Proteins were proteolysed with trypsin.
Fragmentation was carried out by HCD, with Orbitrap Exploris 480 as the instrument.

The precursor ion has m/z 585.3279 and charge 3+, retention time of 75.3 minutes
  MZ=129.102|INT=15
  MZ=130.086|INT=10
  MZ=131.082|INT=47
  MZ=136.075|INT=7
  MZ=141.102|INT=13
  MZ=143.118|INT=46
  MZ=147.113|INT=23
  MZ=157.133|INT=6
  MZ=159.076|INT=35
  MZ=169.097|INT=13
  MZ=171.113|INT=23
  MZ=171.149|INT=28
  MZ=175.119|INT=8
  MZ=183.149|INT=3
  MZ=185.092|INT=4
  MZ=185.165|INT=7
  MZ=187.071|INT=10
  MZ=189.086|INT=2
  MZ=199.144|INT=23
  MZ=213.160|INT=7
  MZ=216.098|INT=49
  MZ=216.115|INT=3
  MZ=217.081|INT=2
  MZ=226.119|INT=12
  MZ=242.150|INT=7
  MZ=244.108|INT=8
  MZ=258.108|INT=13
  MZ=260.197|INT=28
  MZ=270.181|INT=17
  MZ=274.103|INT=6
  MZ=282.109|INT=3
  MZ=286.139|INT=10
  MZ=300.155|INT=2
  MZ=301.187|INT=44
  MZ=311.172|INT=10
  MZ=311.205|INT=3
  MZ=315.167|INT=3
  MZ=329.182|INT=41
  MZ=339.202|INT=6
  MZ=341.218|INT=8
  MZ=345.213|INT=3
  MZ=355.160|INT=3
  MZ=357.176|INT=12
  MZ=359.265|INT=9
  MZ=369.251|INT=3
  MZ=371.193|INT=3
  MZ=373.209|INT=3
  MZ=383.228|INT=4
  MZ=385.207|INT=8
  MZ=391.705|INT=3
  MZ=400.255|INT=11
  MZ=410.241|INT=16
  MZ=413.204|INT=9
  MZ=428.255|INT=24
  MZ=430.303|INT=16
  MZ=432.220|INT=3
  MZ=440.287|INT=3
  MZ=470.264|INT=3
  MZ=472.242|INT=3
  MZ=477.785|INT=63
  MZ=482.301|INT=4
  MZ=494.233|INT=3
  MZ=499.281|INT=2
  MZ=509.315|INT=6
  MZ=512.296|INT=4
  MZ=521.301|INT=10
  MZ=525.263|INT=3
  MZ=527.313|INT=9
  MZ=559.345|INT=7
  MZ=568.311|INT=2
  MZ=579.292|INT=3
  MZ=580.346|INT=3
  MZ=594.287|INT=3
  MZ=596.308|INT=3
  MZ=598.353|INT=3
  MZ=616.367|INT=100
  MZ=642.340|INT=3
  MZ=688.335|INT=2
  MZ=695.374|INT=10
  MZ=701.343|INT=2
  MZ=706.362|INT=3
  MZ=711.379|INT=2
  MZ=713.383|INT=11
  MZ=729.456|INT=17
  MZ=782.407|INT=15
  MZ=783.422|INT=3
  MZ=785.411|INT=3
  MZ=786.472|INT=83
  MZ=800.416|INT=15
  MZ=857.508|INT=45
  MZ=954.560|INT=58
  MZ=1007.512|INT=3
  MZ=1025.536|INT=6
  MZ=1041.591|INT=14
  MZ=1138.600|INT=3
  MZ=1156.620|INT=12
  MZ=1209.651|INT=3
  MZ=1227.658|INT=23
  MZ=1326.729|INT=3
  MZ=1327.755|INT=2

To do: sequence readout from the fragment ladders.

The precursor at m/z 585.3279, charge 3+, has a neutral mass of 1752.962 Da.

From the C-terminus, the y series, with water plus one proton (19.018) as its origin:
y1 147.113: +128.095 = K
y2 260.197: +113.084 = L/I
y3 359.265: +99.068 = V
y4 430.303: +71.038 = A
y5 559.345: +129.042 = E
y6 616.367: +57.022 = G
y7 729.456: +113.089 = L/I
y8 786.472: +57.016 = G
y9 857.508: +71.036 = A
y10 954.560: +97.052 = P
y11 1041.591: +87.031 = S
y12 1156.620: +115.029 = D
y13 1227.658: +71.038 = A
y14 1326.729: +99.071 = V
How far from the last y ion to MH+? 427.24 = a gap, not read here

Here is the b series, read from the N-terminus and starting from a proton (1.007):
b2 159.076: +158.069 = a gap that may be A + S, or G + T (this step gives no order)
b3 216.098: +57.022 = G
b4 329.182: +113.084 = L/I
b5 428.255: +99.073 = V
b6 527.313: +99.058 = V
b7 598.353: +71.040 = A
b8 713.383: +115.030 = D
b9 800.416: +87.033 = S
b? 1138.600: +338.184 = a gap, not read here

Combined: [158.069 Da]GLVVADSPAGLGEAVLK. These steps give only the mass of each gap. L = Leu or Ile.

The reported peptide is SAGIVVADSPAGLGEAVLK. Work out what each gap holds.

SA accounts for the 158.069 gap (calc. 158.069).
The peptide's calculated mass is 1752.962 Da.

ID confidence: very high
Annotated peaks: y6 = 616.367, y8 = 786.472, y10 2+ = 477.785, y10 = 954.560, b3 = 216.098, a2 = 131.082, internal GI-CO = 143.118, y9 = 857.508, a4 = 301.187, b4 = 329.182, b2 = 159.076, y2 = 260.197, internal VV-CO = 171.149, b5 = 428.255, internal GI = 171.113, y1 = 147.113, internal VV = 199.144, y13 = 1227.658, y7 = 729.456, internal GIV = 270.181, y4 = 430.303, b5-H2O = 410.241, b9 = 800.416, y1-H2O = 129.102, b9-H2O = 782.407, y11 = 1041.591, internal GEA = 258.108, internal PA-CO = 141.102, internal PA = 169.097, y12 = 1156.620, internal GLGE = 357.176, internal PAG = 226.119, b8 = 713.383, a5 = 400.255, y1-NH3 = 130.086, b8-H2O = 695.374, internal AD = 187.071, y11 2+ = 521.301, b4-H2O = 311.172, internal VAD = 286.139, b6 = 527.313, y3 = 359.265, internal AGIV = 341.218, internal VVAD = 385.207, y5 = 559.345, internal IV-CO = 185.165, internal IV = 213.160, internal AGI = 242.150, internal PAGL = 339.202, internal ADS = 274.103, y11-H2O 2+ = 512.296, internal SP = 185.092, y14 = 1326.729, internal GIVV = 369.251, internal LGEA = 371.193, y13-H2O = 1209.651, b7-H2O = 580.346, b12-H2O = 1007.512, b7 = 598.353, b13 = 1138.600, internal PAGLGE = 525.263, internal LGE = 300.155